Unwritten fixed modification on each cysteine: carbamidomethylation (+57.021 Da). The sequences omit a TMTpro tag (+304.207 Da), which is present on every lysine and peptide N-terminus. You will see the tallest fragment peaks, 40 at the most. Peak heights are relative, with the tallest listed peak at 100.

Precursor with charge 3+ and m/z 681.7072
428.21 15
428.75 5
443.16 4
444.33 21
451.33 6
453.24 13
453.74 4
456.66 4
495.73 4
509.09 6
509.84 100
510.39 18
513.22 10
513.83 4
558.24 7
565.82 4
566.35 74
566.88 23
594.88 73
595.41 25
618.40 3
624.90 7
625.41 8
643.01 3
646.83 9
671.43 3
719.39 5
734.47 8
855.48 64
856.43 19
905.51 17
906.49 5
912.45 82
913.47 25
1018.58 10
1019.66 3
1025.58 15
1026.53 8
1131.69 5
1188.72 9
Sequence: EIATWILGPSLDSLHS (99%)
Mods: only the fixed ones
Molecular formula: C87[13C]7H148N20[15N]2O28
Theoretical neutral mass: 2042.1009 Da
Precursor error: -0.6 ppm
Explained intensity: 80%
Source protein: N-acylneuraminate cytidylyltransferase (KY5_4997, A0A291QF02)
Position in protein: 423-438
Organism: Streptomyces formicae
Residues the ladder does not order: E1-A3, P9-S10, S13-S16
Fragment matches: 443.16 y4, 558.24 y5, 671.43 y6, 855.48 y8, 428.21 y8(2+), 912.45 y9, 456.66 y9(2+), 1025.58 y10, 513.22 y10(2+), 618.40 b3, 719.39 b4, 905.51 b5, 453.24 b5(2+), 1018.58 b6, 509.84 b6(2+), 1131.69 b7, 566.35 b7(2+), 1188.72 b8, 594.88 b8(2+), 734.47 b11-H2O(2+), 856.43 y8 iso1, 906.49 b5 iso1, 913.47 y9 iso1, 1019.66 b6 iso1, 1026.53 y10 iso1

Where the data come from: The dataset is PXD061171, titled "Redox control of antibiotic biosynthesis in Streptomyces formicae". The material is from Streptomyces formicae. Conditions of this sample: material: whole-cell biomass; medium: SFM agar; time: 5 days growth. Proteolysis: trypsin. Spectra were recorded on Orbitrap Eclipse using CID fragmentation. Fragment tolerance: 0.5 m/z.